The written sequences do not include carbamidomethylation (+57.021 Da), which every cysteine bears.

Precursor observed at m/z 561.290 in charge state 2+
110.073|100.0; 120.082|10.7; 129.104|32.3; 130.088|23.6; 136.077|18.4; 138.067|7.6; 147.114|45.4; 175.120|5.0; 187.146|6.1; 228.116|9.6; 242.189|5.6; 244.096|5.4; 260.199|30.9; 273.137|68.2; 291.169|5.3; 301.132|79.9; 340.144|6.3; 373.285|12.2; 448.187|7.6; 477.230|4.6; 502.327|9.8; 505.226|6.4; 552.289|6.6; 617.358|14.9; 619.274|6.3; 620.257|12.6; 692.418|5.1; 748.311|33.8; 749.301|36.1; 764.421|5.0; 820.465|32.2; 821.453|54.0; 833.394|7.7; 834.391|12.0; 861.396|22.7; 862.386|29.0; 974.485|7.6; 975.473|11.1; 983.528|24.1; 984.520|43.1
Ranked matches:
1. HYGFN(deam)EILK: 0.99
Mods: deamidation on N5
Calculated monoisotopic mass: 1120.5553 Da
Intensity explained: 78%
Cleavages seen: 8 of 8
From protein: TBC1 domain family member 15 (TBC1D15, Q8TC07)
Taxon: Homo sapiens
Peak assignments: 147.11 (y1 +K) | 260.20 (y2 +L) | 373.29 (y3 +I) | 502.33 (y4 +E) | 617.36 (y5 +N(deam)) | 764.42 (y6 +F) | 821.45 (y7 +G) | 984.52 (y8 +Y) | 301.13 (b2 +HY) | 505.23 (b4 +GF) | 620.26 (b5 +N(deam)) | 749.30 (b6 +E) | 862.39 (b7 +I) | 975.47 (b8 +L) | 129.10 (y1-H2O) | 130.09 (y1-NH3) | 242.19 (y2-H2O) | 340.14 (b3-H2O) | 273.14 (a2) | 477.23 (a4) | 834.39 (a7) | 552.29 (parent-H2O^2) | 110.07 (immonium H) | 120.08 (immonium F) | 136.08 (immonium Y)

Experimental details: Biological source: Homo sapiens. The protease here was trypsin. Dissociation method: HCD.